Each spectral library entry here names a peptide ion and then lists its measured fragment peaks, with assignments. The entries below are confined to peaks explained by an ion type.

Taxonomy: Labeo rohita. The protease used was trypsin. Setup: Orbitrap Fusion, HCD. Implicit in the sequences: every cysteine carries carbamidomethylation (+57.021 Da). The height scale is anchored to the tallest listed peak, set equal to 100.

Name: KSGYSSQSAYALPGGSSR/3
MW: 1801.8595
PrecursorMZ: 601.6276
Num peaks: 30
136.075 30 imm Y
155.080 2 int(PG)
175.117 6 y(1)
198.087 2 int(SQ-H2O)
216.094 1 int(SQ)
235.106 3 int(AY)
280.641 36 y(6)(2+)
404.182 6 b(8)-H2O(2+)
406.202 4 y(4)
413.191 3 b(8)(2+)
439.701 4 b(9)-H2O(2+)
448.706 2 b(9)(2+)
463.223 18 y(5)
523.247 2 b(5)
542.266 2 y(6)-H2O
543.254 4 y(6)-NH3
560.275 100 y(6)
610.274 2 b(6)
673.359 9 y(7)
738.349 4 b(7)
744.394 10 y(8)
807.360 3 b(8)-H2O
825.374 3 b(8)
878.392 2 b(9)-H2O
896.403 16 b(9)
907.460 6 y(9)
1059.465 8 b(10)
1112.498 3 b(11)-H2O
1130.499 19 b(11)
1243.592 3 b(12)
Probability: 0.99